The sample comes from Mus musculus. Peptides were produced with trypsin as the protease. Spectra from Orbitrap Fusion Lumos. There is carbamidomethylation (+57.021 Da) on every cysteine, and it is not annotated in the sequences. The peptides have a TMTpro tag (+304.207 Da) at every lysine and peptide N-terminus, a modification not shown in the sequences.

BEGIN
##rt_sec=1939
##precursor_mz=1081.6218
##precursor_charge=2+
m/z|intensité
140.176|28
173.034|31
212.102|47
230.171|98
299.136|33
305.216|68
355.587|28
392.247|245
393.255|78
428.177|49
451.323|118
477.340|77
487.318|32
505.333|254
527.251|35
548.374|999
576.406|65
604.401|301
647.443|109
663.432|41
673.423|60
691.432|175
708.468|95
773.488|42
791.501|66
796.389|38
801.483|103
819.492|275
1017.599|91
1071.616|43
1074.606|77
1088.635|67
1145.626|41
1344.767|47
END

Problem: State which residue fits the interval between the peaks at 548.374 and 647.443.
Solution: They sit 99.069 apart, and that matches valine (V) (residue mass 99.068).

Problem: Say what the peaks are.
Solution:
451.323 → y1 +K
548.374 → y2 +P
647.443 → y3 +V
1074.606 → y7
392.247 → b1 +S
505.333 → b2 +L
604.401 → b3 +V
691.432 → b4 +S
819.492 → b5 +Q
1017.599 → b7 +PT
1088.635 → b8 +A
487.318 → b2-H2O
673.423 → b4-H2O
801.483 → b5-H2O
477.340 → a2
576.406 → a3
791.501 → a5
212.102 → int. PN
299.136 → int. PNS
428.177 → int. PNSE
527.251 → int. PNSEV
305.216 → cleaved tag

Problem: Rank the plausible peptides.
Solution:
1. SLVSQPTAPNSEVPK, 0.99

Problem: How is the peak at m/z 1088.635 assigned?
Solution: Assignment for m/z 1088.635: b8, i.e. the first 8 residues (SLVSQPTA), charge 1+.

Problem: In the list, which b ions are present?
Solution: b1, b2, b3, b4, b5, b7 and b8.

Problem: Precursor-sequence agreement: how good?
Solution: The m/z calculates to 1081.6193, so the error is +2.3 ppm.